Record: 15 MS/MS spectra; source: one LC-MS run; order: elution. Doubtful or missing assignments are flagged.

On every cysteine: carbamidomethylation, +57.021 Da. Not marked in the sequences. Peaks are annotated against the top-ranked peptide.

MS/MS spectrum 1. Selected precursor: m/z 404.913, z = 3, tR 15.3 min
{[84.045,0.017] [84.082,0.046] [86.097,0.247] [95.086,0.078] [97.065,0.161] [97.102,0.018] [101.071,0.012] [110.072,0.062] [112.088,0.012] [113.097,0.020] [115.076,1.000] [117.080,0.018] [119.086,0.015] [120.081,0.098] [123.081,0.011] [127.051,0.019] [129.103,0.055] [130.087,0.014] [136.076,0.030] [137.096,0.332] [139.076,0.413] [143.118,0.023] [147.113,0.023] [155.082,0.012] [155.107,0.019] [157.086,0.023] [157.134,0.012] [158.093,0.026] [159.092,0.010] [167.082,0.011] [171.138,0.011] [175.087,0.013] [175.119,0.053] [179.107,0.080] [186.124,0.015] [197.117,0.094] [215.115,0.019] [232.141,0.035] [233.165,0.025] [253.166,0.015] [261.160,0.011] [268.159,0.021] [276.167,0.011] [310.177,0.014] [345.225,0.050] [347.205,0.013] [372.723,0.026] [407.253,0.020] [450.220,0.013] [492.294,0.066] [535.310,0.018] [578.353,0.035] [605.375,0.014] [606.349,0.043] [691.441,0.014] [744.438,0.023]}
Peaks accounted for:
mz,ion
175.119,y1
232.141,y2
345.225,y3
492.294,y4
605.375,y5
407.253,b3
535.310,b5
268.159,b5 2+
606.349,b6
158.093,y1-NH3
215.115,y2-NH3
253.166,b2-NH3
578.353,a6
86.097,L/I immonium
110.072,H immonium
112.088,R-NH3 immonium
120.081,F immonium
Best candidate: IRHAGALFLGR with an M+2 precursor
Certainty: confident, 98%

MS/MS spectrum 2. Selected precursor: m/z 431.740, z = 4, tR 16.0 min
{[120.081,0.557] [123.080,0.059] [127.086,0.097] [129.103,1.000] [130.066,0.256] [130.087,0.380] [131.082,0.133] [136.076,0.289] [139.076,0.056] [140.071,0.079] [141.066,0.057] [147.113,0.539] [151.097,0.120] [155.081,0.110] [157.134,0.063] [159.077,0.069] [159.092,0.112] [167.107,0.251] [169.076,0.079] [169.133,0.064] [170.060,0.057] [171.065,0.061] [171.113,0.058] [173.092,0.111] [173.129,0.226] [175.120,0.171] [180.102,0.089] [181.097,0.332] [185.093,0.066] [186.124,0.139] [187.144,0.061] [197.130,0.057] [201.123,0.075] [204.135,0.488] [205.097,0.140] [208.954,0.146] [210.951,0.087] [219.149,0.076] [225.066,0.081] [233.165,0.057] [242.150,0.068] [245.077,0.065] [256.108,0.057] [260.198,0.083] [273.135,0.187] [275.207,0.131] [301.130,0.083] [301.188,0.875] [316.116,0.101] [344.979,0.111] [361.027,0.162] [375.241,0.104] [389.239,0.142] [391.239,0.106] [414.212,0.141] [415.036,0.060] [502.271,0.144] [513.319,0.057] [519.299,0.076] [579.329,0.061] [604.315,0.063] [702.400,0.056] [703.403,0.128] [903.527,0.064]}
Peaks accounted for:
mz,ion
147.113,y1
275.207,y2
703.403,y6
903.527,y8
375.241,b3
129.103,y1-H2O
130.087,y1-NH3
120.081,F immonium
Best candidate: KFVASGGTASLDEAIKK with an M+2 precursor
Certainty: tentative, 40%

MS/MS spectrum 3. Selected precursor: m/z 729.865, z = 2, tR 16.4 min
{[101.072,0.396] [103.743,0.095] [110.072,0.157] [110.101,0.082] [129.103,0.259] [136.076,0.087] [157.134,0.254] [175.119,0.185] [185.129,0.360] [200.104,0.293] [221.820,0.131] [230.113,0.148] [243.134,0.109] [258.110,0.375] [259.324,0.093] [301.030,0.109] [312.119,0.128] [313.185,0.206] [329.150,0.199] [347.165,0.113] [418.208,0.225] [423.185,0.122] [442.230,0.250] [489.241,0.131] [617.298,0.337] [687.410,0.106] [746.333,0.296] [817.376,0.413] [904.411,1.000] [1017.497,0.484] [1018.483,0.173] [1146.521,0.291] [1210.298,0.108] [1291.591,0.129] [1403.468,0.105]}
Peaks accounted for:
mz,ion
175.119,y1
347.165,y3
418.208,y4
489.241,y5
617.298,y6
746.333,y7
817.376,y8
904.411,y9
1017.497,y10
1146.521,y11
185.129,b2
313.185,b3
442.230,b4
157.134,a2
200.104,int. AQ
230.113,int. QE-CO
243.134,int. EL
258.110,int. QE
101.072,Q immonium
Best candidate: LAQELSAEQAAGS(+27.99)R
Certainty: fairly confident, 85%

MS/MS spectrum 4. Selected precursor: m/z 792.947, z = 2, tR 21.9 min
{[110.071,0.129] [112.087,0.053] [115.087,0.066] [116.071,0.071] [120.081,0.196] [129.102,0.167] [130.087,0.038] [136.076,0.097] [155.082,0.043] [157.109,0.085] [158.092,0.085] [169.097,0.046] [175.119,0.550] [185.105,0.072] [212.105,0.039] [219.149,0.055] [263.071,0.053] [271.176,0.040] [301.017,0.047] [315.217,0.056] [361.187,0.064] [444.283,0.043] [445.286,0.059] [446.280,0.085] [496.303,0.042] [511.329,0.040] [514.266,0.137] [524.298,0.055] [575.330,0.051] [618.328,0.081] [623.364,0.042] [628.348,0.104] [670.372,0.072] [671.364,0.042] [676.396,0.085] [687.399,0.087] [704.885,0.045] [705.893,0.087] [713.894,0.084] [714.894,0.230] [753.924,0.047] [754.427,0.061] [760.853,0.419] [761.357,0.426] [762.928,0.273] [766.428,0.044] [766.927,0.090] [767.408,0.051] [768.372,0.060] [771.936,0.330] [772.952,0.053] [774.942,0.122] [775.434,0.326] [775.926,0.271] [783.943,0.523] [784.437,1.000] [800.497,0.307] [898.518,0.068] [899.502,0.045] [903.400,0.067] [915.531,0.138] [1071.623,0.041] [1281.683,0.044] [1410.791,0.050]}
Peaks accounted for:
mz,ion
175.119,y1
446.280,y4
800.497,y7
915.531,y8
1071.623,y9
185.105,b1
514.266,b4
670.372,b5
1410.791,b12
705.893,b12 2+
158.092,y1-NH3
271.176,y2-NH3
898.518,y8-NH3
768.372,b6-NH3
157.109,a1
783.943,precursor-H2O 2+
784.437,precursor-NH3 2+
112.087,R-NH3 immonium
Best candidate: (+27.99)-RLSERDQLIGTLR
Certainty: leaning, 65%
Other contenders: RLS(+27.99)ERDQLIGTLR (doubtful, 10%)

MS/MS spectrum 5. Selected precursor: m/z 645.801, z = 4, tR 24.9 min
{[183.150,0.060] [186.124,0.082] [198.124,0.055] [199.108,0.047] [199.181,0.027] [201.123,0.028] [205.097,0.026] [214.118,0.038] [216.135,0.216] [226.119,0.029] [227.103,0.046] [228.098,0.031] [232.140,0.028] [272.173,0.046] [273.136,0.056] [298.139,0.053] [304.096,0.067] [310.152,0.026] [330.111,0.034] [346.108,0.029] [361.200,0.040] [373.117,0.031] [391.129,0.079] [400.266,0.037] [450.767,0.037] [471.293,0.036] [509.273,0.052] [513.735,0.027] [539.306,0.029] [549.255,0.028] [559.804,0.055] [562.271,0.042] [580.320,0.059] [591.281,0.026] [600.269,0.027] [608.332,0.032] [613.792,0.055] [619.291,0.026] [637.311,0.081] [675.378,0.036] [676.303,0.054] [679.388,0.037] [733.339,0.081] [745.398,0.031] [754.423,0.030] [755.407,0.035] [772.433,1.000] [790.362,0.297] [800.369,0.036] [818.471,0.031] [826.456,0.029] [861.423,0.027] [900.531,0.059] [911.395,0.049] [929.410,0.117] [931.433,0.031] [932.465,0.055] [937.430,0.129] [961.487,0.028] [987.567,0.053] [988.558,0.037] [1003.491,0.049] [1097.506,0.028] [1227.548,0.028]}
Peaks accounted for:
mz,ion
361.200,y2
562.271,y4
733.339,y6
790.362,y7
937.430,y8
637.311,b5
800.369,b6
929.410,b7
513.735,b8 2+
1097.506,b9
549.255,b9 2+
619.291,b5-H2O
310.152,b5-H2O 2+
911.395,b7-H2O
298.139,int. EPA
Best candidate: EHRVDYEPAESGTGLFGGNSNWR with an M+2 precursor
Certainty: confident, 99%

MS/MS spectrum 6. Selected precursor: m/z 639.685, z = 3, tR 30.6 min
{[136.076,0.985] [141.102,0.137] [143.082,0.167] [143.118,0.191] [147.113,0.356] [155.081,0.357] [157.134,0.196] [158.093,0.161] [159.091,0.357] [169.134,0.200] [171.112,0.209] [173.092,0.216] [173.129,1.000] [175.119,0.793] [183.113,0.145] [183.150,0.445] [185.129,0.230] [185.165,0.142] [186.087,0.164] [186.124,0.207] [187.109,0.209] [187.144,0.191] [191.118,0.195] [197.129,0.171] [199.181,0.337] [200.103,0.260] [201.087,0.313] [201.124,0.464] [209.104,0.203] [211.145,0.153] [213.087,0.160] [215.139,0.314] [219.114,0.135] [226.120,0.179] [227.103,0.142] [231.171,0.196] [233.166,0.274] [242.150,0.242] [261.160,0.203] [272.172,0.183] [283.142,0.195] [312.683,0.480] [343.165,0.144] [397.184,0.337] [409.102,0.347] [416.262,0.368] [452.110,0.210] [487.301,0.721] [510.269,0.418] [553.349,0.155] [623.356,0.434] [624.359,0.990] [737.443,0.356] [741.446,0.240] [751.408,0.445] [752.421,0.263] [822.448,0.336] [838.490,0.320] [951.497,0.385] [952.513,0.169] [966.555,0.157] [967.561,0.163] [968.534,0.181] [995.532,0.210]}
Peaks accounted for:
mz,ion
175.119,y1
416.262,y4
487.301,y5
624.359,y6
312.683,y6 2+
737.443,y7
838.490,y8
966.555,y9
397.184,b3
510.269,b4
623.356,b5
751.408,b6
822.448,b7
951.497,b8
158.093,y1-NH3
752.421,y14-NH3 2+
242.150,int. AAV
967.561,y9 M+1
Best candidate: (+27.99)-RPDLLQAEQTLHAAVAR
Certainty: leaning, 80%

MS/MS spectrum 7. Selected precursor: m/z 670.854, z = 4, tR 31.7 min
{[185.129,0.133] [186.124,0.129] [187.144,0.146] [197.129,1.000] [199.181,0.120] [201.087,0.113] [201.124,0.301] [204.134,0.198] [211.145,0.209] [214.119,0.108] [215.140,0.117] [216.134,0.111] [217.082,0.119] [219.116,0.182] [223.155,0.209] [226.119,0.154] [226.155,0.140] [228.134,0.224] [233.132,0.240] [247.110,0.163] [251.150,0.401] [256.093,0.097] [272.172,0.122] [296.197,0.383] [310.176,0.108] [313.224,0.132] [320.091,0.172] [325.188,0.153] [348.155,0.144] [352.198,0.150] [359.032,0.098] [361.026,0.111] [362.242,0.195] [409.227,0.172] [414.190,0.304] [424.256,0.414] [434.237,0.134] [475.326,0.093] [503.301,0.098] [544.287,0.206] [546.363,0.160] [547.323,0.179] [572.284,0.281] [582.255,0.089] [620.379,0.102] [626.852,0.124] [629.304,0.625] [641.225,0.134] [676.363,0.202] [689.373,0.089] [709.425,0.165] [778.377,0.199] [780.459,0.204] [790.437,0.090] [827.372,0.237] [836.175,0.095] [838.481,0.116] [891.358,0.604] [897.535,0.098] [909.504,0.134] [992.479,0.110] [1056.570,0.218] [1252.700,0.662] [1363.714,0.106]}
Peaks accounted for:
mz,ion
362.242,y3
475.326,y4
546.363,y5
709.425,y6
780.459,y7
909.504,y8
1056.570,y9
1252.700,y11
626.852,y11 2+
838.481,y15 2+
251.150,b2
352.198,b3
409.227,b4
572.284,b5
629.304,b6
891.358,b8
1363.714,y12-NH3
827.372,b8-CH4SO
223.155,a2
544.287,a5
296.197,int. PVV
320.091,int. GM(+15.99)D
325.188,int. VQP
348.155,int. FEA
424.256,int. PVVQ
620.379,int. PVVQPV
Best candidate: HLTGYGM(+15.99)DLPVVQPVFEAYAISKK with an M+1 precursor
Certainty: confident, 98%

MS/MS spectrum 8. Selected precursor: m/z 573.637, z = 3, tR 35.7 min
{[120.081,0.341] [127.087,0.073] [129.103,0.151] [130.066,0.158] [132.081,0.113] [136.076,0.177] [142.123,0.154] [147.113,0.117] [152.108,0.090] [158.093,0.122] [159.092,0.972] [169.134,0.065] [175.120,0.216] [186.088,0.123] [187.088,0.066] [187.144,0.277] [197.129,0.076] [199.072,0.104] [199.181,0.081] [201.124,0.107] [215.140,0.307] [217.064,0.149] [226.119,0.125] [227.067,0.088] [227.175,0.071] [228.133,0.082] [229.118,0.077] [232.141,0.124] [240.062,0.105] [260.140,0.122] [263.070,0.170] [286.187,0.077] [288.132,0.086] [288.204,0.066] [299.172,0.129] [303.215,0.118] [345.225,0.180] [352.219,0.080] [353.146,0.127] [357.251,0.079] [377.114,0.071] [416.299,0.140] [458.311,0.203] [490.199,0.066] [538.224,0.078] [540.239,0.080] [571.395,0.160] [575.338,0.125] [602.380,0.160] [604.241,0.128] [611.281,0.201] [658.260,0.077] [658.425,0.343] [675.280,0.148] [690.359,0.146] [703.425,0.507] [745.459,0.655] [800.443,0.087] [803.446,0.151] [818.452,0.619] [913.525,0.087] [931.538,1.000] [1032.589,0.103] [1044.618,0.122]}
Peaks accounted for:
mz,ion
147.113,y1
303.215,y2
416.299,y3
602.380,y4
703.425,y5
352.219,y5 2+
818.452,y6
931.538,y7
1044.618,y8
263.070,b2
377.114,b4
490.199,b5
604.241,b6
675.280,b7
129.103,y1-H2O
286.187,y2-NH3
800.443,y6-H2O
913.525,y7-H2O
199.072,b2-CH4SO
540.239,b6-CH4SO
611.281,b7-CH4SO
158.093,int. NA-CO
186.088,int. NA
199.181,int. LL-CO
201.124,int. LD-CO
227.175,int. LL
228.133,int. IN
229.118,int. LD
299.172,int. INA
159.092,W immonium
Best candidate: M(+15.99)N(+0.98)GGINALLDTWIRK
Certainty: confident, 99%

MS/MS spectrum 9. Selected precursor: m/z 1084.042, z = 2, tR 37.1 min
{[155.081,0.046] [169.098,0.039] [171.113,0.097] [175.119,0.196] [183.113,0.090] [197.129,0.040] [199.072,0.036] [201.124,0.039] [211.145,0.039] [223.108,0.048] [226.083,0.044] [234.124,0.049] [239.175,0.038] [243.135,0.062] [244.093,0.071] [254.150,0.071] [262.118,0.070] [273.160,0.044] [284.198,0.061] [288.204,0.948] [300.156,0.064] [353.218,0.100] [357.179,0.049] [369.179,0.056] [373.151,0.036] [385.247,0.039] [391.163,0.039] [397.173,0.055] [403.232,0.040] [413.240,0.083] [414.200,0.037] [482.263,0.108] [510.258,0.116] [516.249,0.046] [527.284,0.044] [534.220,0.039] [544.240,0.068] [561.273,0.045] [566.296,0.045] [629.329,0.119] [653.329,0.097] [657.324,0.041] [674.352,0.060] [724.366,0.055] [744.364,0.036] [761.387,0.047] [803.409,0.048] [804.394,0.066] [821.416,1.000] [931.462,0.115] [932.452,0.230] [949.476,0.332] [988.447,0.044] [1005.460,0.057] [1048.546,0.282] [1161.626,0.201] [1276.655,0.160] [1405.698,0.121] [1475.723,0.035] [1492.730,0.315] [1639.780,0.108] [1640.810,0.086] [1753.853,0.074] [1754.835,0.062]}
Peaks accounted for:
mz,ion
175.119,y1
288.204,y2
403.232,y3
566.296,y4
653.329,y5
724.366,y6
821.416,y7
949.476,y8
1048.546,y9
1161.626,y10
1276.655,y11
1405.698,y12
1492.730,y13
1753.853,y15
171.113,b2
284.198,b3
413.240,b4
527.284,b5
674.352,b6
761.387,b7
1005.460,b9
803.409,y7-H2O
804.394,y7-NH3
931.462,y8-H2O
932.452,y8-NH3
510.258,b5-NH3
657.324,b6-NH3
744.364,b7-NH3
385.247,a4
169.098,int. PA
226.083,int. EN-H2O
234.124,int. NF-CO
243.135,int. IE
244.093,int. EN
262.118,int. NF
300.156,int. GIE
357.179,int. IEN
373.151,int. ENF-H2O
391.163,int. ENF
414.200,int. GIEN
534.220,int. PASYD
Best candidate: LGIENFSEDLVQPASYDLR with an M+1 precursor
Certainty: confident, 99%

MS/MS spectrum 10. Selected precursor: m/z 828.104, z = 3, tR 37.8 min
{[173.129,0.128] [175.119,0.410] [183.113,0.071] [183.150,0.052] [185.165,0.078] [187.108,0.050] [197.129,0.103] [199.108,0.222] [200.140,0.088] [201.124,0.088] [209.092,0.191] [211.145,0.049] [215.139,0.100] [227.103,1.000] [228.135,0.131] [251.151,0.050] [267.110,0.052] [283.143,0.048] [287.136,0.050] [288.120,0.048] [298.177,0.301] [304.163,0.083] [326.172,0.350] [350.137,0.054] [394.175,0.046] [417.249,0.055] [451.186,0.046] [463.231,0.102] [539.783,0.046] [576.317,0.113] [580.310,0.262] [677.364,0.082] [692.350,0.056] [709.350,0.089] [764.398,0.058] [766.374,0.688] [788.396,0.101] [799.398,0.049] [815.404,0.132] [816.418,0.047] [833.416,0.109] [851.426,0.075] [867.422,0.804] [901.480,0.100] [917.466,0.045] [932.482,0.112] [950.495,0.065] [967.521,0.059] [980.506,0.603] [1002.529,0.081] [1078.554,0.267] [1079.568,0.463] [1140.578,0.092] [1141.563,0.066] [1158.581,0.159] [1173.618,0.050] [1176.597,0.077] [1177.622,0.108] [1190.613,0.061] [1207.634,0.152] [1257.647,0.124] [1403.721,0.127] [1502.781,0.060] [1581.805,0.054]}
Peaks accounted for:
mz,ion
175.119,y1
304.163,y2
417.249,y3
580.310,y4
709.350,y5
766.374,y6
867.422,y7
980.506,y8
1079.568,y9
1207.634,y10
1581.805,y14
227.103,b2
326.172,b3
788.396,b7
901.480,b8
1002.529,b9
1176.597,b11
1403.721,b13
1502.781,b14
287.136,y2-NH3
1190.613,y10-NH3
209.092,b2-H2O
1158.581,b11-H2O
1257.647,b12-H2O
199.108,a2
298.177,a3
187.108,int. SV
197.129,int. PV
200.140,int. VQ-CO
215.139,int. LT
228.135,int. VQ
251.151,int. HL
267.110,int. EH
288.120,int. TGE
350.137,int. GEY
451.186,int. TGEY
463.231,int. PVEH
576.317,int. PVEHL
677.364,int. PVEHLT
Best candidate: (+27.99)-TPVPVEHLTSSVQVITGEYIER
Certainty: fairly confident, 85%

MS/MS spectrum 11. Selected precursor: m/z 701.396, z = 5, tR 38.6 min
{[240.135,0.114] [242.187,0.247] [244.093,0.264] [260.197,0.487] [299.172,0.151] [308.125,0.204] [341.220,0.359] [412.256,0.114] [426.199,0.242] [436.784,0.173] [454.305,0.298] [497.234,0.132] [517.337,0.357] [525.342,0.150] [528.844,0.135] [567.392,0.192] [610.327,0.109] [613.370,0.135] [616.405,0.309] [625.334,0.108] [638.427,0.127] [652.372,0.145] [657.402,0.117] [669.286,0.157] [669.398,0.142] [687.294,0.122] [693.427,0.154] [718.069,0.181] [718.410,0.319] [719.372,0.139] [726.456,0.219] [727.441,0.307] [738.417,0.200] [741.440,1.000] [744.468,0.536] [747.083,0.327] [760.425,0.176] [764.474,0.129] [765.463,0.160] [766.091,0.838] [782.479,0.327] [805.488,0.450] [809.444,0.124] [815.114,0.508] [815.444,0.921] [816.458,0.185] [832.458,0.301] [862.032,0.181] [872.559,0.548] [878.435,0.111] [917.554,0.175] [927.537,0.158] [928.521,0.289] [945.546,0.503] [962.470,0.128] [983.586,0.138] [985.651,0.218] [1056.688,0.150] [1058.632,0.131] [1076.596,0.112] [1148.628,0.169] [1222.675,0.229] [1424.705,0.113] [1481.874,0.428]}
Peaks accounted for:
mz,ion
260.197,y2
517.337,y5
616.405,y6
744.468,y7
872.559,y8
436.784,y8 2+
985.651,y9
1056.688,y10
528.844,y10 2+
657.402,y13 2+
1481.874,y15
741.440,y15 2+
805.488,y16 2+
862.032,y17 2+
983.586,y19 2+
1076.596,y21 2+
718.069,y21 3+
747.083,y22 3+
1148.628,y23 2+
766.091,y23 3+
815.114,y24 3+
454.305,b4
567.392,b5
638.427,b6
782.479,b8
945.546,b9
1058.632,b10
242.187,y2-H2O
726.456,y7-H2O
727.441,y7-NH3
917.554,y18-NH3 2+
764.474,b8-H2O
765.463,b8-NH3
927.537,b9-H2O
928.521,b9-NH3
244.093,int. DQ
299.172,int. NLA
308.125,int. SGY
341.220,int. LIN
412.256,int. INLA
426.199,int. PAGAE
497.234,int. PAGAEA
718.410,y21 3+ M+1
815.444,y24 3+ M+1
Best candidate: LLINLASGYLFGSGEDQLKPAGAEALKQVGSILK with an M+2 precursor
Certainty: confident, 98%

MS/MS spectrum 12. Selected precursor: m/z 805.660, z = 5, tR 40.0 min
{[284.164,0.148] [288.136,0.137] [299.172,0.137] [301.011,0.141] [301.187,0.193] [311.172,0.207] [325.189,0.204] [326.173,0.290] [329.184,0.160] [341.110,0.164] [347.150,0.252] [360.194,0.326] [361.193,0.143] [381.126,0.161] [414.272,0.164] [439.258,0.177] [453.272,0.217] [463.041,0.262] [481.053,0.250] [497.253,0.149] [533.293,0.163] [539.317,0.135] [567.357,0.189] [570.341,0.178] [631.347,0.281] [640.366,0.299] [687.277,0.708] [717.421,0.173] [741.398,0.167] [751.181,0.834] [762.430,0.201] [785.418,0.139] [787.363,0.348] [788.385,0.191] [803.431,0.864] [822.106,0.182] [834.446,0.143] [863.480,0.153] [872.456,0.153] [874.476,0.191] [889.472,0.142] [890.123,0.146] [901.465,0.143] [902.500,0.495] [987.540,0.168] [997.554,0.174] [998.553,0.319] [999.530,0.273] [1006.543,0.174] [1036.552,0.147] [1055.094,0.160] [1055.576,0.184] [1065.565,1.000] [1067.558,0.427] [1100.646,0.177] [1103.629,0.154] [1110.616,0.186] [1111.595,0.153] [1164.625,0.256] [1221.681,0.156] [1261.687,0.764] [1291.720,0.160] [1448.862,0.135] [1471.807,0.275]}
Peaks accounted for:
mz,ion
539.317,y4
640.366,y5
803.431,y6
902.500,y7
1065.565,y8
533.293,y8 2+
1164.625,y9
1261.687,y10
631.347,y10 2+
1471.807,y12
785.418,y6-H2O
325.189,b4-H2O
1067.558,b11-H2O
326.173,int. DLP
329.184,int. ATGV
360.194,int. PVY
439.258,int. DLPI
453.272,int. PLIE
Best candidate: LATGVGGLTWEQVKPLIESTLKDLPIPVYVYTTYKK with an M+3 precursor
Certainty: tentative, 60%

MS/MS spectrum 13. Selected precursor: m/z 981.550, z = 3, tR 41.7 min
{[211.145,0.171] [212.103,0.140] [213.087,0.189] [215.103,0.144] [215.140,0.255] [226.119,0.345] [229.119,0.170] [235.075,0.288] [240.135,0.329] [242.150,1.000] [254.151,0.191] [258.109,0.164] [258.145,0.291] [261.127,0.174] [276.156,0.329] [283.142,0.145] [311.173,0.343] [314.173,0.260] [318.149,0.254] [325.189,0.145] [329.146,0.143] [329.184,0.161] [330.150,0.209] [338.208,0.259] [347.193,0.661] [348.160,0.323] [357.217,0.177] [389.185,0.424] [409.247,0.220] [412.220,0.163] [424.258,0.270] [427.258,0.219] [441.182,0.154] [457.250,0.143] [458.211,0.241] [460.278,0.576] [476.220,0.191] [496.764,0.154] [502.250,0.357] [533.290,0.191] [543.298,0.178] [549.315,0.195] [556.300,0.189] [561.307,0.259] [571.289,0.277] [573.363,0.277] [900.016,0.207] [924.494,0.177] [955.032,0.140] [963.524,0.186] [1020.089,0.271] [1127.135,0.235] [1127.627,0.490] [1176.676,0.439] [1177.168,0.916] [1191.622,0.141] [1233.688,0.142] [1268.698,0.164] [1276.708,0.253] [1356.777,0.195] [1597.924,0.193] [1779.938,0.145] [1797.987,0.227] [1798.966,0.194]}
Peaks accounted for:
mz,ion
276.156,y2
347.193,y3
460.278,y4
573.363,y5
1356.777,y12
1597.924,y15
1797.987,y17
963.524,y18 2+
1020.089,y19 2+
1127.135,y21 2+
1176.676,y22 2+
1276.708,y24 2+
242.150,b3
389.185,b4
476.220,b5
258.145,y2-H2O
329.184,y3-H2O
1268.698,y11-NH3
955.032,y18-NH3 2+
325.189,b4-CH4SO
412.220,b5-CH4SO
458.211,b5-H2O
571.289,b6-H2O
215.103,int. VD
229.119,int. VE
235.075,int. M(+15.99)S
258.109,int. EQ
261.127,int. IM(+15.99)
314.173,int. VDV
318.149,int. GIM(+15.99)
329.146,int. QAE
330.150,int. IM(+15.99)S-H2O
348.160,int. IM(+15.99)S
427.258,int. IVDV
1127.627,y21 2+ M+1
1177.168,y22 2+ M+1
Best candidate: AGIM(+15.99)SIVDVLQAEAAVASRVEQILLAEK with an M+2 precursor
Certainty: confident, 99%

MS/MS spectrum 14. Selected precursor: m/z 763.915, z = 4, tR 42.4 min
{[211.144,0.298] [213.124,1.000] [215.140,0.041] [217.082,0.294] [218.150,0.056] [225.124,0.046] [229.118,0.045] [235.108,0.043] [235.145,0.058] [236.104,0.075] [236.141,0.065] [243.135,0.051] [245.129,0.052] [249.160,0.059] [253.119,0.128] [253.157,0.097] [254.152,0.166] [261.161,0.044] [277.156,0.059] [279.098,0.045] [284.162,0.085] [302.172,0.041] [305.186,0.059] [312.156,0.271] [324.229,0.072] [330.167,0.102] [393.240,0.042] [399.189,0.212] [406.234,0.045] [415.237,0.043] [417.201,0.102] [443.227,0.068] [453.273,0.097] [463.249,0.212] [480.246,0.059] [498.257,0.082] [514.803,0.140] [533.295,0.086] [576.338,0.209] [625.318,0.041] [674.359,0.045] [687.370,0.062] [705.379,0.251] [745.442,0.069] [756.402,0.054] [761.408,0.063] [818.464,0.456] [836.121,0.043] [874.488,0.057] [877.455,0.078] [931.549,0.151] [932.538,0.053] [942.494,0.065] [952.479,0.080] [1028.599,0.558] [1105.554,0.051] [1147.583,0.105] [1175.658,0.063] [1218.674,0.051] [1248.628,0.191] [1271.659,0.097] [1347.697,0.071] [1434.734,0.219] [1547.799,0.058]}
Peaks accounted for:
mz,ion
218.150,y2
305.186,y3
406.234,y4
463.249,y5
576.338,y6
705.379,y7
818.464,y8
931.549,y9
1028.599,y10
514.803,y10 2+
1175.658,y11
217.082,b2
330.167,b3
417.201,b4
1271.659,b12
1434.734,b13
1547.799,b14
687.370,y7-H2O
312.156,b3-H2O
399.189,b4-H2O
498.257,b5-H2O
302.172,a3
211.144,int. PI
215.140,int. TI
225.124,int. LE-H2O
229.118,int. DL
243.135,int. LE
245.129,int. FP
249.160,int. YL-CO
261.161,int. LF
277.156,int. YL
279.098,int. DY
324.229,int. PIL
453.273,int. PILE
Best candidate: DTISVTGNVLRDYLTDLFPILEIGTSAK with an M+1 precursor
Certainty: confident, 99%

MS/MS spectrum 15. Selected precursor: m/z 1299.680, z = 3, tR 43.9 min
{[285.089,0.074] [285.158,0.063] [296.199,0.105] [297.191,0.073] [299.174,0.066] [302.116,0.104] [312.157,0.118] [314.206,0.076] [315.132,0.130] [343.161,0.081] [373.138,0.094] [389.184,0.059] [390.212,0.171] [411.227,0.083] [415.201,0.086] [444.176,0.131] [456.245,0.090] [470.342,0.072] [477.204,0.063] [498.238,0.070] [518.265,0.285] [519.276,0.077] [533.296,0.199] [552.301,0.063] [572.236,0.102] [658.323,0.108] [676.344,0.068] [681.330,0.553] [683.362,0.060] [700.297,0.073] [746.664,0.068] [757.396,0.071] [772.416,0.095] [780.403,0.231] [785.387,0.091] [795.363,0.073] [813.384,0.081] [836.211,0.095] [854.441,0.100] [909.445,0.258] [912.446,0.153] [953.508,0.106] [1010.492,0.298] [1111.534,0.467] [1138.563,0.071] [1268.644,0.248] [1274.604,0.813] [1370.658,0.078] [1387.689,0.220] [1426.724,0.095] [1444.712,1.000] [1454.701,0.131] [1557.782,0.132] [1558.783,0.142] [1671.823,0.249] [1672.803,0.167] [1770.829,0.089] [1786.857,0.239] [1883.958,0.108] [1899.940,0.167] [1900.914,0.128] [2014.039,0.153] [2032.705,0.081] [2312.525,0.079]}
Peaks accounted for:
mz,ion
390.212,y3
518.265,y4
681.330,y5
780.403,y6
909.445,y7
1010.492,y8
1111.534,y9
1274.604,y10
1387.689,y11
1444.712,y12
1557.782,y13
1671.823,y14
1786.857,y15
1899.940,y16
1883.958,y32 2+
373.138,b4
444.176,b5
572.236,b6
700.297,b7
813.384,b8
912.446,b9
1268.644,b12
1454.701,b13
785.387,b14 2+
1370.658,y11-NH3
1426.724,y12-H2O
795.363,b8-H2O
285.158,int. NLG
296.199,int. LTV-H2O
302.116,int. WD
314.206,int. LTV
315.132,int. DAQ
343.161,int. LDN
415.201,int. DLW
456.245,int. LLDN
1558.783,y13 M+1
Best candidate: GAEDAQQLVKDLWDLTVLLDNLGLYTTEVYQQSR with an M+2 precursor
Certainty: fairly confident, 90%

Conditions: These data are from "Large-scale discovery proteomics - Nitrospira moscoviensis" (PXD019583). Sample source (organism): Nitrospira moscoviensis. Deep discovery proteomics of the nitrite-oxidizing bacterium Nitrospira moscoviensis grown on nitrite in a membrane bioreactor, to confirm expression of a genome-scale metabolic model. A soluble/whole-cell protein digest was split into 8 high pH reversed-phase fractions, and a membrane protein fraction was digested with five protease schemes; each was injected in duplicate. Recorded for this sample: strain: M-1; genome: NZ_CP011801.1; material: cells; medium: NOB mineral salts medium with nitrite; setting: membrane bioreactor, steady state; extract: membrane protein fraction (DDM solubilised). Digest: trypsin. The mass spectrometer was Q Exactive.